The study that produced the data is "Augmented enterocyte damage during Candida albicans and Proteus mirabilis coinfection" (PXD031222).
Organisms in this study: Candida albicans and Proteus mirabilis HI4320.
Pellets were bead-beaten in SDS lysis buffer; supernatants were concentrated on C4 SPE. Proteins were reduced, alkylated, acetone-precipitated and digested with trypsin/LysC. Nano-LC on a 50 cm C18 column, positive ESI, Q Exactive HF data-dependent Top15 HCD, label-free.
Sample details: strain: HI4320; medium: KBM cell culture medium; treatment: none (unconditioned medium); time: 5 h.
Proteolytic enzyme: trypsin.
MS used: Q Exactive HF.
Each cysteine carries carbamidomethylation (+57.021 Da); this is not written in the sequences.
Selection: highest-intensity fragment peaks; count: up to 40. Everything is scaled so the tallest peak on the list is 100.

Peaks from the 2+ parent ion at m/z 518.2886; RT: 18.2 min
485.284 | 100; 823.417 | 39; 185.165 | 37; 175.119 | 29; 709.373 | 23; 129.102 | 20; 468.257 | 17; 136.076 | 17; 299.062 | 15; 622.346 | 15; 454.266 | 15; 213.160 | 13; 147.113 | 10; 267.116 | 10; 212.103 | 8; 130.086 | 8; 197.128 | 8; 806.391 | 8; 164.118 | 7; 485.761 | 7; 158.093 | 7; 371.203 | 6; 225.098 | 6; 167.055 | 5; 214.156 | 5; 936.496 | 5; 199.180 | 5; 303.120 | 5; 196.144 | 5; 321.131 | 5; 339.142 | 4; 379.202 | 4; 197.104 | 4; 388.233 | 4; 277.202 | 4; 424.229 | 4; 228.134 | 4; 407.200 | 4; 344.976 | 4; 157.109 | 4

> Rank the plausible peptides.
VLNSHPNVR (99%)

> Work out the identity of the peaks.
* 157.11 = y1-H2O
* 158.09 = y1-NH3
* 175.12 = y1
* 185.17 = a2
* 197.10 = int. SH-CO
* 212.10 = int. PN
* 213.16 = b2
* 225.10 = int. SH
* 228.13 = int. LN
* 321.13 = int. NSH-H2O
* 339.14 = int. NSH
* 371.20 = y3-NH3
* 388.23 = y3
* 468.26 = y4-NH3
* 485.28 = y4
* 622.35 = y5
* 709.37 = y6
* 806.39 = y7-NH3
* 823.42 = y7
* 936.50 = y8

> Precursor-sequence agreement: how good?
We calculate m/z 518.2883, so the error is +0.5 ppm.